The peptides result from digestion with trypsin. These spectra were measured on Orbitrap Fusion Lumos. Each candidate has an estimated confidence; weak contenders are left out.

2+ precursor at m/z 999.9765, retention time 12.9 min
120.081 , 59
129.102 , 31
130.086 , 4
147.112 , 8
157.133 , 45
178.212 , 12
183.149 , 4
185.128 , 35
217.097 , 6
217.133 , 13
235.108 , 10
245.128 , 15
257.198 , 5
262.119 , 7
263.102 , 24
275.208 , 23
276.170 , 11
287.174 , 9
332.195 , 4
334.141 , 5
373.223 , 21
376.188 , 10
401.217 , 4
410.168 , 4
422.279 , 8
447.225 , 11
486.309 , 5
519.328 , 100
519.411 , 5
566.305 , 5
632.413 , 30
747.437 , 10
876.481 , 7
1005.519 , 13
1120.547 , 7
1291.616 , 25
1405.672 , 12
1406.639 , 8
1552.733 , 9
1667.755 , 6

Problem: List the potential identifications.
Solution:
* ALFDFNGNDEEDLPFKK [99%]

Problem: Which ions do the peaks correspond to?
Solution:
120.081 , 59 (Imm-F)
129.102 , 31 (y1-H2O)
130.086 , 4 (y1-NH3)
147.112 , 8 (y1)
157.133 , 45 (a2)
178.212 , 12 (n/a)
183.149 , 4 (n/a)
185.128 , 35 (b2)
217.097 , 6 (n/a)
217.133 , 13 (internal PF-CO)
235.108 , 10 (internal FD-CO)
245.128 , 15 (internal PF)
257.198 , 5 (y2-H2O)
262.119 , 7 (internal FN)
263.102 , 24 (internal FD)
275.208 , 23 (y2)
276.170 , 11 (internal FK)
287.174 , 9 (n/a)
332.195 , 4 (b3)
334.141 , 5 (n/a)
373.223 , 21 (internal PFK)
376.188 , 10 (internal LFD)
401.217 , 4 (n/a)
410.168 , 4 (internal FDF)
422.279 , 8 (y3)
447.225 , 11 (b4)
486.309 , 5 (internal LPFK)
519.328 , 100 (y4)
519.411 , 5 (n/a)
566.305 , 5 (n/a)
632.413 , 30 (y5)
747.437 , 10 (y6)
876.481 , 7 (y7)
1005.519 , 13 (y8)
1120.547 , 7 (y9)
1291.616 , 25 (y11)
1405.672 , 12 (y12)
1406.639 , 8 (n/a)
1552.733 , 9 (y13)
1667.755 , 6 (y14)

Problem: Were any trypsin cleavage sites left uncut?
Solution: Uncut after K16; total 1.

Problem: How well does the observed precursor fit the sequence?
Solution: The theoretical m/z is 999.9758, which gives an error of +0.7 ppm.

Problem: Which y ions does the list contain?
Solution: y1, y2, y3, y4, y5, y6, y7, y8, y9, y11, y12, y13 and y14.

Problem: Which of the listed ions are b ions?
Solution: b2, b3 and b4.